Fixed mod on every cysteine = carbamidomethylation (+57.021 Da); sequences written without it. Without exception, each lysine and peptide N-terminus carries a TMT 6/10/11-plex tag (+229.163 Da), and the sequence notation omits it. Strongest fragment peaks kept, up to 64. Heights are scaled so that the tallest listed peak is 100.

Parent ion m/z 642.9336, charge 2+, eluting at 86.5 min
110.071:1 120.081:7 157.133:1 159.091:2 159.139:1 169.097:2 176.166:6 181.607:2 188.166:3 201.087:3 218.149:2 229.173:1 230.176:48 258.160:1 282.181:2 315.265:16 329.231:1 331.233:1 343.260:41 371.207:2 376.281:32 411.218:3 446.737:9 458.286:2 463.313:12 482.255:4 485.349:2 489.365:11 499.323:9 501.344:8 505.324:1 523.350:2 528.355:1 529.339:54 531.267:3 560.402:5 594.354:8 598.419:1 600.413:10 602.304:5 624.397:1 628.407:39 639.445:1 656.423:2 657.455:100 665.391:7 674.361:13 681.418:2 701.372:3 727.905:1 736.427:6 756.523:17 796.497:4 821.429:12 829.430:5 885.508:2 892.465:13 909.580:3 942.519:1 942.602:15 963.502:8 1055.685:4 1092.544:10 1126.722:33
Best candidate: LWVPALK - firm
Chemical formula: C58[13C]8H107N11[15N]2O12
Theoretical neutral mass: 1283.8371 Da
Precursor error: +12.1 ppm
Bond coverage: 6 of 6
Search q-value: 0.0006
Neutral mass: 1283.853 Da
Specificity: one end was not made by the enzyme
Identified fragments:
immonium W	159.091
internal-PA	169.097
a1	315.265
y4++	329.231
b1	343.260
y1	376.281
y2	489.365
a2	501.344
b2	529.339
y3	560.402
a3	600.413
b3	628.407
y4-H2O	639.445
y4	657.455
y5	756.523
b5	796.497
b6	909.580
y6	942.602

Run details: Biological source: Escherichia coli. Conditions of this sample: strain: DH5-alpha; material: cell lysate digest; medium: LB broth. Digestion was done with trypsin. Mass spectrometer Orbitrap Fusion, fragmentation HCD.